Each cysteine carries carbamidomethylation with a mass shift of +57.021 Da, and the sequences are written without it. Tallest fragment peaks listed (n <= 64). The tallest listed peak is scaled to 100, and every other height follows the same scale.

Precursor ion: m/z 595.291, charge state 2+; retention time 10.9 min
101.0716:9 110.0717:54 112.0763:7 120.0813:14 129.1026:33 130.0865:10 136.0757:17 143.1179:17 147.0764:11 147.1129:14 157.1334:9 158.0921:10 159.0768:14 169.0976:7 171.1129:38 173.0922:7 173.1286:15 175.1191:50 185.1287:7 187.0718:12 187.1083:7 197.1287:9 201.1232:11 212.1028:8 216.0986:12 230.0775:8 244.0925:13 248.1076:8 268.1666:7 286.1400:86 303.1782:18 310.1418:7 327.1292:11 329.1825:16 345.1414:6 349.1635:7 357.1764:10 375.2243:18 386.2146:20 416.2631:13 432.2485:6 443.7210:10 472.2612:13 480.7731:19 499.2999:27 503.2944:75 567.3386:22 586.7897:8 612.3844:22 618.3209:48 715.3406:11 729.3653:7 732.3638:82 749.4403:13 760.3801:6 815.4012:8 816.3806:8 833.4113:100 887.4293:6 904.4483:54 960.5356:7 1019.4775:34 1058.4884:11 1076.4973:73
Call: LGDATNDSLQR (high)
Modified residues: none
Intensity explained: 67%
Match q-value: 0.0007
Species: Saccharomyces cerevisiae
Measured neutral mass: 1188.567 Da
Peptide ends: one end was not made by the enzyme
Order not fixed by the main ion series: none
Peak annotations: 101.0716 -> imm(Q), 143.1179 -> a2, 158.0921 -> y1-NH3, 159.0768 -> internal DA-CO, 171.1129 -> b2, 173.0922 -> internal AT, 173.1286 -> internal SL-CO, 175.1191 -> y1, 187.0718 -> internal DA, 201.1232 -> internal SL, 216.0986 -> internal TN, 230.0775 -> internal ND, 244.0925 -> internal GDA, 286.1400 -> b3, 303.1782 -> y2, 329.1825 -> a4, 345.1414 -> internal GDAT, 357.1764 -> b4, 416.2631 -> y3, 443.7210 -> y8-H2O^2, 503.2944 -> y4, 618.3209 -> y5, 715.3406 -> y6-NH3, 732.3638 -> y6, 815.4012 -> y7-H2O, 816.3806 -> y7-NH3, 833.4113 -> y7, 887.4293 -> y8-NH3, 904.4483 -> y8, 1019.4775 -> y9, 1058.4884 -> y10-H2O, 1076.4973 -> y10

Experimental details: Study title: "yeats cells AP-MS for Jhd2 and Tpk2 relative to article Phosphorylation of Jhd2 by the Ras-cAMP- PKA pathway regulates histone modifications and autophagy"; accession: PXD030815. The sample material stems from Saccharomyces cerevisiae. Sample conditions: material: affinity-purified protein complexes from cell lysate; medium: YPD rich medium; time: grown to OD600 1.0; extract: anti-FLAG or IgG bead affinity purification, on-bead trypsin digest. Digestion was done with trypsin. Mass spectrometer: Q Exactive HF. Fragmentation method: HCD.